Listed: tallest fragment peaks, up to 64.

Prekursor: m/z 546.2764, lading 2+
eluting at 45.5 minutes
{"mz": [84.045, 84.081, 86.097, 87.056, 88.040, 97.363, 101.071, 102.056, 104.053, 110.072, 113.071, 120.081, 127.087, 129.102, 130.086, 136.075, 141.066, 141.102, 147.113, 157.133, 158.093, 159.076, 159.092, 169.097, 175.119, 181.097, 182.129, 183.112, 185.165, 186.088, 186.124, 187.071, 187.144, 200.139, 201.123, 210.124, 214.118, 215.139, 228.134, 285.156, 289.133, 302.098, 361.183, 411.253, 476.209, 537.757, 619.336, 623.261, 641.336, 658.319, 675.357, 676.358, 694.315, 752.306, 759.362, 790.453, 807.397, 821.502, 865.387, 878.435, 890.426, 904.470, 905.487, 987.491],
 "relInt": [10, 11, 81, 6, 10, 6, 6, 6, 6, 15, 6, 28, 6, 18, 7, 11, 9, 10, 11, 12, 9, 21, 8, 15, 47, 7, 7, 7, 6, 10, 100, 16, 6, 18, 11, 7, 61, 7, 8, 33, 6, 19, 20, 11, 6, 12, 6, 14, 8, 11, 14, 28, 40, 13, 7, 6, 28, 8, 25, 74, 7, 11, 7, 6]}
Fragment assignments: 175.119: y1+, 361.183: y3+, 476.209: y4+, 694.315: y6+, 807.397: y7+, 878.435: y8+, 214.118: b2+, 285.156: b3+, 158.093: y1-NH3+, 87.056: a1+, 186.124: a2+, 159.076: AD-CO internal, 187.071: AD internal, 302.098: DAD internal, 86.097: immonium L/I, 88.040: immonium D, 120.081: immonium F
What it could be:
#1 NVAIFADADR 99%
Modified residues: none | Monoisotopic mass: 1090.5407 Da | Mass error: -2.3 ppm | Cleavages seen: 6 of 9 | Protein match: Zinc finger, CHC2-family protein (Pden_0446, A1AZ66) | Residues: 293-302 | Protein's organism: Paracoccus denitrificans | Stretches of unproven order: N1-V2, F5-A6, A8-D9

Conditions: The sample analysed here came from Paracoccus denitrificans SD1. Sample details: material: cells. Digestion of the proteins employed trypsin. Spectra from Orbitrap Exploris 480, fragmentation method HCD.